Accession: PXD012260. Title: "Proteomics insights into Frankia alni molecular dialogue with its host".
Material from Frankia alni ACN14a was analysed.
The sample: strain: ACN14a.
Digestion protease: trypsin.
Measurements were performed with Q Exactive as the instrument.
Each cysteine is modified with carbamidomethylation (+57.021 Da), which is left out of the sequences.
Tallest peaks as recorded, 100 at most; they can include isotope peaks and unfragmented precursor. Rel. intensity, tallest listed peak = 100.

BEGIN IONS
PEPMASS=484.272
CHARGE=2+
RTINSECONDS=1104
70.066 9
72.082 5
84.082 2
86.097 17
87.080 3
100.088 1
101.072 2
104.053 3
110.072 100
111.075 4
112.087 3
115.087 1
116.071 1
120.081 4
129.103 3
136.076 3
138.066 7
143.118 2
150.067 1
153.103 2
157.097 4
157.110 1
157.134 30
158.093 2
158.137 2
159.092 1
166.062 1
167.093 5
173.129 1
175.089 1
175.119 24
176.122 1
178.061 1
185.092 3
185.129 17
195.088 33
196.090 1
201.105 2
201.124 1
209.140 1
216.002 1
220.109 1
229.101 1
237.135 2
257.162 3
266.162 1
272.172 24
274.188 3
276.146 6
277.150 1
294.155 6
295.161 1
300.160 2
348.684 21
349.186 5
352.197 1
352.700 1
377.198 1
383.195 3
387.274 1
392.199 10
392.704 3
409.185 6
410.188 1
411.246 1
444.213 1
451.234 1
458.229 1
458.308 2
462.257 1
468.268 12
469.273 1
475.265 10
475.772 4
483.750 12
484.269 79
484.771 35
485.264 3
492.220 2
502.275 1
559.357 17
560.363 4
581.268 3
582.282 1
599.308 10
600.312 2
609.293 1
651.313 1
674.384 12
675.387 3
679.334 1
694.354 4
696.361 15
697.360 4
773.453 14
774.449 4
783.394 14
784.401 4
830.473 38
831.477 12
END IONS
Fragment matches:
m/z 175.119: y1 +R
m/z 274.188: y2 +V
m/z 387.274: y3 +I
m/z 458.308: y4 +A
m/z 559.357: y5 +T
m/z 674.384: y6 +D
m/z 773.453: y7 +V
m/z 830.473: y8 +G
m/z 195.088: b2 +HG
m/z 294.155: b3 +V
m/z 409.185: b4 +D
m/z 581.268: b6 +TA
m/z 694.354: b7 +I
m/z 157.110: y1-H2O
m/z 158.093: y1-NH3
m/z 257.162: y2-NH3
m/z 276.146: b3-H2O
m/z 492.220: b5-H2O
m/z 167.093: a2
m/z 266.162: a3
m/z 475.265: p-H2O++
m/z 484.269: p++
m/z 129.103: int(GV-CO)
m/z 157.097: int(GV)
m/z 157.134: int(AI-CO)
m/z 185.129: int(AI)
m/z 72.082: immonium V
m/z 86.097: immonium L/I
m/z 110.072: immonium H
m/z 112.087: immonium R-NH3
m/z 111.075: immonium H iso1
m/z 158.137: int(AI-CO) iso1
m/z 176.122: y1 iso1
m/z 196.090: b2 iso1
m/z 277.150: b3-H2O iso1
m/z 295.161: b3 iso1
m/z 410.188: b4 iso1
m/z 484.771: p++ iso1
m/z 560.363: y5 iso1
m/z 675.387: y6 iso1
m/z 831.477: y8 iso1
Best match: HGVDTAIVR
Estimated probability: 99%
Modifications: none; Calculated mass: 966.5247 Da; Backbone bonds with an ion: 8 of 8; From protein: dTDP-glucose 4-6-dehydratase (rfbB, Q0RDT7); Taxon: Frankia alni; Observed mass: 966.529 Da; Stretches of unproven order: none